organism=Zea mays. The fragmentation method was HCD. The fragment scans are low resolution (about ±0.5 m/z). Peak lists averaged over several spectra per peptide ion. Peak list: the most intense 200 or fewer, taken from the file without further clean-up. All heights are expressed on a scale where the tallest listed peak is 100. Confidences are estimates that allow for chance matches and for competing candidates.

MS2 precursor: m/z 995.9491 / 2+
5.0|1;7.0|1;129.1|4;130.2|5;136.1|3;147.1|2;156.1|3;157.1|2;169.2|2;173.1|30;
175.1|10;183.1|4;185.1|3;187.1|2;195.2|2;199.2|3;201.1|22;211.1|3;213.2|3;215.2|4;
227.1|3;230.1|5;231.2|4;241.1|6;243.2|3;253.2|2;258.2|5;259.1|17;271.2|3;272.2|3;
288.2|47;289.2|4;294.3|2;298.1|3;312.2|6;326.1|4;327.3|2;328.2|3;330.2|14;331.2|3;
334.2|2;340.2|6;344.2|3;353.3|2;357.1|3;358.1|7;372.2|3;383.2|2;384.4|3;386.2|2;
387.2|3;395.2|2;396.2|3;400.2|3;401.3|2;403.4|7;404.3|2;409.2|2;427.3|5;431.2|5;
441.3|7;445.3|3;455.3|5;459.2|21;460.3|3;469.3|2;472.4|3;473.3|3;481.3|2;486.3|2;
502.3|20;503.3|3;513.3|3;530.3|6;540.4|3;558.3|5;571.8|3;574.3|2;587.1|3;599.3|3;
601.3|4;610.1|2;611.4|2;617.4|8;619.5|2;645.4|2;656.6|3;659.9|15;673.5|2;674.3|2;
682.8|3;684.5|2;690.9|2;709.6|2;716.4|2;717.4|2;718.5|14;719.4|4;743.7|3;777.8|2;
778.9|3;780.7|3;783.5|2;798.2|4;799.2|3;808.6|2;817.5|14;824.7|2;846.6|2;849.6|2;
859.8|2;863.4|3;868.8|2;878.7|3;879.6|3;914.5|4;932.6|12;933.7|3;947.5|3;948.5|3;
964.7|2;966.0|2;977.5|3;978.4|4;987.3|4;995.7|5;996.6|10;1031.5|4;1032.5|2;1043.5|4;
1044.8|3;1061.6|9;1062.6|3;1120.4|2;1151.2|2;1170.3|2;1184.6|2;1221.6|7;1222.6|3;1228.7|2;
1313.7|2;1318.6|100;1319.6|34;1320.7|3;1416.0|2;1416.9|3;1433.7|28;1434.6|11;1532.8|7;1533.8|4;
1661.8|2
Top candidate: SLEEVDPC[+57.0215]EDVTDVDIR
Estimated probability: 99%
Close rivals: none
Modifications: carbamidomethylation on C8 | Molecular formula: C81H131N21O35S | Monoisotopic mass: 1989.8837 Da | Intensity explained: 60% | Bonds covered: 15 of 16
Peak annotations: 173.1 a2, 175.1 y1, 183.1 b2-H2O, 201.1 b2, 271.2 y2-NH3, 288.2 y2, 312.2 b3-H2O, 330.2 b3, 403.4 y3, 404.3 y3 isotope, 431.2 a4, 441.3 b4-H2O, 459.2 b4, 460.3 b4 isotope, 502.3 y4, 503.3 y4 isotope, 530.3 a5, 540.4 b5-H2O, 558.3 b5, 617.4 y5, 645.4 a6, 659.9 y11++, 673.5 b6, 718.5 y6, 719.4 y6 isotope, 817.5 y7, 914.5 y8-H2O, 932.6 y8, 933.7 y8 isotope, 1043.5 y9-H2O, 1061.6 y9, 1062.6 y9 isotope, 1221.6 y10, 1222.6 y10 isotope, 1318.6 y11, 1319.6 y11 isotope, 1433.7 y12, 1434.6 y12 isotope, 1532.8 y13, 1533.8 y13 isotope, 1661.8 y14